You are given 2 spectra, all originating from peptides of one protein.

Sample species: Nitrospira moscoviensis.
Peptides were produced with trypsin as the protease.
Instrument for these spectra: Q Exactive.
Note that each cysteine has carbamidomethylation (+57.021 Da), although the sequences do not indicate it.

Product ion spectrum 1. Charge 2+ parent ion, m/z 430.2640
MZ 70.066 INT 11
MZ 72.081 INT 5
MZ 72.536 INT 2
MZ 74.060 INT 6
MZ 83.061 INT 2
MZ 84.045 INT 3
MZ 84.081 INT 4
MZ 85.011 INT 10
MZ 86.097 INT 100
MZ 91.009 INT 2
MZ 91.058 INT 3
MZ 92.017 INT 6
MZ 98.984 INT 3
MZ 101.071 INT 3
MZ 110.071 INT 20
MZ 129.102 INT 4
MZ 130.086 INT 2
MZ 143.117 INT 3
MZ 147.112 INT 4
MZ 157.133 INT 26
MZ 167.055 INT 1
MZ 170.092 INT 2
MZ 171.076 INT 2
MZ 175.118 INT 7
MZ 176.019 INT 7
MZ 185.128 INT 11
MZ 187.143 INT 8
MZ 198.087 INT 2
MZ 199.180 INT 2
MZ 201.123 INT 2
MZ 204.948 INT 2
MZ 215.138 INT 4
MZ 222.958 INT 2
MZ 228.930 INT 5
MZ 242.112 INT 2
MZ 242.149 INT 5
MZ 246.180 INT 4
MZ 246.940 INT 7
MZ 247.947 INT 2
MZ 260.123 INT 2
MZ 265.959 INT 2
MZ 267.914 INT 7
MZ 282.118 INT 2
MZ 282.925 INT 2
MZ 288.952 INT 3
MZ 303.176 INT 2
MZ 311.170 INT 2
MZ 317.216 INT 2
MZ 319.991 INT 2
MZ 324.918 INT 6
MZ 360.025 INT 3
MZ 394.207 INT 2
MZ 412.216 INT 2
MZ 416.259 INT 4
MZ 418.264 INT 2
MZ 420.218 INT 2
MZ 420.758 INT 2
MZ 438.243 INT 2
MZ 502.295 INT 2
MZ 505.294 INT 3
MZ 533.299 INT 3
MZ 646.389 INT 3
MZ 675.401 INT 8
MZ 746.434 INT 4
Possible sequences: {"LAGLSTAVK": "99%"}
Interpreted peaks: immonium V 72.08, immonium T 74.06, immonium K-NH3 84.08, immonium L/I 86.10, y1-H2O 129.10, y1-NH3 130.09, y1 147.11, a2 157.13, b2 185.13, y4-NH3²⁺ 201.12, int. STA-H2O 242.11, b3 242.15, y2 246.18, int. STA 260.12, y3 317.22, y4 418.26, y5 505.29, y7 675.40, y8 746.43

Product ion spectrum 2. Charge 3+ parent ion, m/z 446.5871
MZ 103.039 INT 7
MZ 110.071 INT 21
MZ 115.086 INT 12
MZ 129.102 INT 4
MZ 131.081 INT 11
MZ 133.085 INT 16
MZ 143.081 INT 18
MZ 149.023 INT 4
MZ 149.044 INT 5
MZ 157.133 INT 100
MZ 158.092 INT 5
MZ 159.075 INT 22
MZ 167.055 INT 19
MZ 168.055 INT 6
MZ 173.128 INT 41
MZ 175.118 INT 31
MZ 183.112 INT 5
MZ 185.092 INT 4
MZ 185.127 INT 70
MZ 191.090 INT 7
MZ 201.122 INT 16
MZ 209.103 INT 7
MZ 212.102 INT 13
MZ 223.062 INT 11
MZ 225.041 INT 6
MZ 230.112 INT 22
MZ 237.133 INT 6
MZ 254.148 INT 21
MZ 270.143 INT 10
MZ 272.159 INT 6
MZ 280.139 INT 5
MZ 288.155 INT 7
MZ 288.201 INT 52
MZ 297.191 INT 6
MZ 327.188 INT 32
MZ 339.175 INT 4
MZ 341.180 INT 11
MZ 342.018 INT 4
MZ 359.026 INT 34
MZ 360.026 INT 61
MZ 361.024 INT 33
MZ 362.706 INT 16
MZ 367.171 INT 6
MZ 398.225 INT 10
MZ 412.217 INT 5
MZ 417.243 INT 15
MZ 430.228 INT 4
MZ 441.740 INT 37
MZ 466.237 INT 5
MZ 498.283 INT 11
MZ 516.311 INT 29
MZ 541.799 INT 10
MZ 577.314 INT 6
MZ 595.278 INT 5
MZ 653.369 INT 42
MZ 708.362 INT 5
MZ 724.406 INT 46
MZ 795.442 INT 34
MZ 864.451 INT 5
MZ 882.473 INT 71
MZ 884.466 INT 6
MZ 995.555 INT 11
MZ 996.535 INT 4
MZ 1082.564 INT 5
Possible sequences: {"LAASLSAAHVEIR": "99%"}
Interpreted peaks: immonium H 110.07, int. AA-CO 115.09, int. AS-CO 131.08, int. AA 143.08, a2 157.13, y1-NH3 158.09, int. AS 159.08, int. SL-CO 173.13, y1 175.12, int. SL-H2O 183.11, b2 185.13, int. SL 201.12, int. AH 209.10, int. AAS-H2O 212.10, int. AAS 230.11, int. HV 237.13, int. ASL-H2O 254.15, int. SLS-H2O 270.14, int. ASL 272.16, int. AAH 280.14, int. SLS 288.16, y2 288.20, y5²⁺ 327.19, y6²⁺ 362.71, int. SAAH 367.17, y7²⁺ 398.23, y3 417.24, y8²⁺ 441.74, y9²⁺ 498.28, y4 516.31, y10²⁺ 541.80, y11²⁺ 577.31, y5 653.37, y6 724.41, y7 795.44, y8 882.47, y9 995.56

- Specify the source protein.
  Gamma-glutamyl phosphate reductase (proA, A0A0K2GFW8).

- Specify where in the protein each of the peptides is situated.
  LAGLSTAVK (40-48), LAASLSAAHVEIR (297-309).

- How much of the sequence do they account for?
  Sequence coverage is 5% (22 of 437 residues).